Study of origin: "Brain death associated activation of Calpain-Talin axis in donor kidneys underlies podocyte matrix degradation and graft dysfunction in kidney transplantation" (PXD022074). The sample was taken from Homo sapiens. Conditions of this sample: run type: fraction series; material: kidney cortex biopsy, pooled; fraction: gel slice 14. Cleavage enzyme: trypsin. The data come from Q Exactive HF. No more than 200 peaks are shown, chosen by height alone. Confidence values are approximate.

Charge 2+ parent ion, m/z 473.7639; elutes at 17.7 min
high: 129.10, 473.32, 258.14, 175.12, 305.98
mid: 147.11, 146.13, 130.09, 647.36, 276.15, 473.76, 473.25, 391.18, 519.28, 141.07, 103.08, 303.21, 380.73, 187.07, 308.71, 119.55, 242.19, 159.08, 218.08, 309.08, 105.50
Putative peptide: ADLKKDEK (confidence 90%)
Share of listed intensity explained: 56% | Observed mass: 945.513 Da | Residues whose order the peaks leave open: A1-D2
Ion assignments: 147.11 (y1); 276.15 (y2); 391.18 (y3); 519.28 (y4); 647.36 (y5); 380.73 (y6²⁺); 187.07 (b2); 129.10 (y1-H2O); 130.09 (y1-NH3); 258.14 (y2-H2O); 159.08 (a2); 473.76 (prec²⁺)